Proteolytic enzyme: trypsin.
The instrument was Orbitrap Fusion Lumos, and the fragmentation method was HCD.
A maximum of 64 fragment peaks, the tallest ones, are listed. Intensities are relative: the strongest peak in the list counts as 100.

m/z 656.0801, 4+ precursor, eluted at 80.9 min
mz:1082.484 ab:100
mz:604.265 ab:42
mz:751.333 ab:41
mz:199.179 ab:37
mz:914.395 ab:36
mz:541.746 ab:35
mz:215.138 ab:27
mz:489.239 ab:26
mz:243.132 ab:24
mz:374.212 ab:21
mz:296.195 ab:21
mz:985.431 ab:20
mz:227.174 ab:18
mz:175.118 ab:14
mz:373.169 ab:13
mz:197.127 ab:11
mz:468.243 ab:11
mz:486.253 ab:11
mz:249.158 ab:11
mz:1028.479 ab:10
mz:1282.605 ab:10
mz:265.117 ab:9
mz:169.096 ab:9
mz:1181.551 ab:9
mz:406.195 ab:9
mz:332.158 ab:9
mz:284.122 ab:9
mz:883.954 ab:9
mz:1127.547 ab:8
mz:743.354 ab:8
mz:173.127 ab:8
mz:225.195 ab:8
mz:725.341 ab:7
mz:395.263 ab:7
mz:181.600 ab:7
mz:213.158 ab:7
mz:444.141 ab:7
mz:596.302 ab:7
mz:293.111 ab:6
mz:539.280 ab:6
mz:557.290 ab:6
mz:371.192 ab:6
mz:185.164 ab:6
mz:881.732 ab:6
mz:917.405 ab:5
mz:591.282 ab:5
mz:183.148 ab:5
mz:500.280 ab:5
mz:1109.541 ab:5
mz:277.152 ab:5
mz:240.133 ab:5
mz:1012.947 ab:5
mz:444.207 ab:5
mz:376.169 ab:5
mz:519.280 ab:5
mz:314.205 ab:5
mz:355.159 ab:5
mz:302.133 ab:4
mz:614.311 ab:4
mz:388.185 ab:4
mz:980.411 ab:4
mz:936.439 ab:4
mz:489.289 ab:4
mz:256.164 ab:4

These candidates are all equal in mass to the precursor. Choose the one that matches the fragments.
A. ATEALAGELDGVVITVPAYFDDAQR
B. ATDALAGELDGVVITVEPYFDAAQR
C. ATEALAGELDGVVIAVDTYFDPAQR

The answer is A, ATEALAGELDGVVITVPAYFDDAQR.

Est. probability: 0.99
Peak labels:
* 169.096 = int. PA
* 175.118 = y1
* 185.164 = int. VI-CO
* 197.127 = int. VP
* 213.158 = int. VI
* 215.138 = int. IT
* 243.132 = int. EL
* 256.164 = int. ALA
* 284.122 = b3-H2O
* 296.195 = int. VIT-H2O
* 302.133 = b3
* 314.205 = int. VIT
* 332.158 = int. PAY
* 355.159 = b4-H2O
* 371.192 = int. LAGE
* 373.169 = b4
* 374.212 = y3
* 376.169 = y6²⁺
* 468.243 = b5-H2O
* 486.253 = b5
* 489.239 = y4
* 539.280 = b6-H2O
* 541.746 = y9²⁺
* 557.290 = b6
* 591.282 = y10²⁺
* 596.302 = b7-H2O
* 604.265 = y5
* 614.311 = b7
* 725.341 = b8-H2O
* 743.354 = b8
* 751.333 = y6
* 914.395 = y7
* 985.431 = y8
* 1028.479 = b11
* 1082.484 = y9
* 1109.541 = b12-H2O
* 1127.547 = b12
* 1181.551 = y10
* 1282.605 = y11